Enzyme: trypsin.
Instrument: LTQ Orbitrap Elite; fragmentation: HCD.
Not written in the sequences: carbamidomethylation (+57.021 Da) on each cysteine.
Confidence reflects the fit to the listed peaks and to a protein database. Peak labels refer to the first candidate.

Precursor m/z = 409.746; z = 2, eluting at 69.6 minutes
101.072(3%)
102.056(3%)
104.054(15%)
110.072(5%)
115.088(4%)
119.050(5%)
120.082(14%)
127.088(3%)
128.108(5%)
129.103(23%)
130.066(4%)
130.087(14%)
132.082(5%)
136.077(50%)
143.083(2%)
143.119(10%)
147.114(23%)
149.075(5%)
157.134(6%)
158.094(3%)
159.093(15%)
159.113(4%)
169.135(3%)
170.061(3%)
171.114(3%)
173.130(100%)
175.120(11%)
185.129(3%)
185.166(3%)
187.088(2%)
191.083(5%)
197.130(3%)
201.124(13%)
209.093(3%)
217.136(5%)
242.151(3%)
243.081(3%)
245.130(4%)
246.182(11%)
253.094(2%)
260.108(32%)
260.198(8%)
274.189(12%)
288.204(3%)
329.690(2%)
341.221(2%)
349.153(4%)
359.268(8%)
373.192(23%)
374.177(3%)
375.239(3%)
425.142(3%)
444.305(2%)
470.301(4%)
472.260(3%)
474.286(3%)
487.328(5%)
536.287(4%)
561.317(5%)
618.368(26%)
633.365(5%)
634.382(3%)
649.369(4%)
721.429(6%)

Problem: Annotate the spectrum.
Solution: 147.11 is y1+ +K | 246.18 is y2+ +V | 359.27 is y3+ +L | 487.33 is y4+ +Q | 618.37 is y5+ +M | 201.12 is b2+ +SL | 129.10 is y1-H2O+ | 130.09 is y1-NH3+ | 470.30 is y4-NH3+ | 173.13 is a2+ | 341.22 is int(QLV) | 373.19 is int(LMQ) | 472.26 is int(MQLV) | 101.07 is immonium Q | 104.05 is immonium M

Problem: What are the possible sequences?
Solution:
1. SLMQLVK	almost certain

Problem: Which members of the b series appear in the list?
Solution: b2.